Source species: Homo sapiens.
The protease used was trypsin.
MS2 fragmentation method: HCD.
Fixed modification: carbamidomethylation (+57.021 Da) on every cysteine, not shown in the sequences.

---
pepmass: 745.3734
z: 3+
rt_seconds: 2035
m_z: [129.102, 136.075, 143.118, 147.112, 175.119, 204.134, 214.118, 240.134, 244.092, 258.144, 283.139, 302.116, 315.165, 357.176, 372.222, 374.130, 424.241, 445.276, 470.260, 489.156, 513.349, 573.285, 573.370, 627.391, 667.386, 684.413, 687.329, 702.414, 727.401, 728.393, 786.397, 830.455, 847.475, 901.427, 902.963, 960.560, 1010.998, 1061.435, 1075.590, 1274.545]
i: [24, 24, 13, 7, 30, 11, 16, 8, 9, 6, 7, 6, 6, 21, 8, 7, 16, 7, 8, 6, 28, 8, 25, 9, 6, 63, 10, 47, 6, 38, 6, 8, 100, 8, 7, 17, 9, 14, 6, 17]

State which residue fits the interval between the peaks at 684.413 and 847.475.
gap=163.062; residue=tyrosine (Y); residue mass=163.063

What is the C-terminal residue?
R = arginine.

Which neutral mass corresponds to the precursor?
The neutral mass is 2233.098 Da, from (m/z − 1.00728) × 3.

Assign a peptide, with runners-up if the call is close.
[+43.0058]-AVSEKEVDSGNDIYGNPIKR (99%)

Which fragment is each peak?
847.475 (y7); 684.413 (y6); 175.119 (y1); 513.349 (y4); 136.075 (Y immonium); 960.560 (y8); 1274.545 (b12); 214.118 (b2); 424.241 (y7^2); 687.329 (b6); 1010.998 (y18^2); 627.391 (y5); 240.134 (EK-H2O internal); 830.455 (y7-NH3); 901.427 (b8); 283.139 (b3-H2O); 902.963 (y16^2); 374.130 (DSGN internal); 786.397 (b7); 667.386 (y6-NH3); 1075.590 (y9); 258.144 (EK internal)

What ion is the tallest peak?
mz=847.475; ion=y7; description=the last 7 residues (YGNPIKR), charge 1+

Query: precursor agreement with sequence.
The calculated m/z equals 745.3731; accordingly, the error equals +0.4 ppm.

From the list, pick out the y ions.
y1, y4, y5, y6, y7, y8, y9, y16 and y18.

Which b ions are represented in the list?
b2, b6, b7, b8 and b12.